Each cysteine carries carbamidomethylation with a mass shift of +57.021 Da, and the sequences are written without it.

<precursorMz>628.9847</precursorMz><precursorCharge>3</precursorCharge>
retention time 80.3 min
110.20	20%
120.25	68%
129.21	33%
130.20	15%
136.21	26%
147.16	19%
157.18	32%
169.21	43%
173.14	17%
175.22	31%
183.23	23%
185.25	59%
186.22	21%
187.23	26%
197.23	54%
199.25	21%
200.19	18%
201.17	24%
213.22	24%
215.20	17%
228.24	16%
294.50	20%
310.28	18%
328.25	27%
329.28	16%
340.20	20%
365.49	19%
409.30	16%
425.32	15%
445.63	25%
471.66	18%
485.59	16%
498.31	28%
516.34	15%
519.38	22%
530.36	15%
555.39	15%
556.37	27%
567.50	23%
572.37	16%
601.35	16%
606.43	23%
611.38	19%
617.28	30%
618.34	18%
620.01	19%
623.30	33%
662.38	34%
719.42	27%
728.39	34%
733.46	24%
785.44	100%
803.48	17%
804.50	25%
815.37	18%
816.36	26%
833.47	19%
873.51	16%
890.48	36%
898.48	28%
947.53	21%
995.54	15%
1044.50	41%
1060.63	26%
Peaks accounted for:
y1	175.22
y3	409.30
y4	556.37
y6	728.39
y7	785.44
y8	898.48
y9	995.54
y9^2	498.31
b4	519.38
b5	606.43
b6	719.42
b7	833.47
b8	890.48
y1-H2O	157.18
a1	129.21
prec-H2O^3	623.30
imm. F	120.25
First choice: RTNFSLNGPLGGDFSFR (very strong, 99%)
PTMs: none
Calculated monoisotopic mass: 1883.9278 Da
Precursor mass error: +2.3 ppm
Share of listed intensity explained: 35%
Bonds covered: 11 of 16
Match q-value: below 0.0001
Observed mass: 1883.932 Da

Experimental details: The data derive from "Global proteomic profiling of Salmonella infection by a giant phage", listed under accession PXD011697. Species: Salmonella phage SPN3US. Recorded for this sample: material: cells; medium: M9CA medium with glucose. Proteolysis was carried out with trypsin. Instrument | Orbitrap Fusion Lumos. MS2 resolution: low (0.5 m/z tolerance).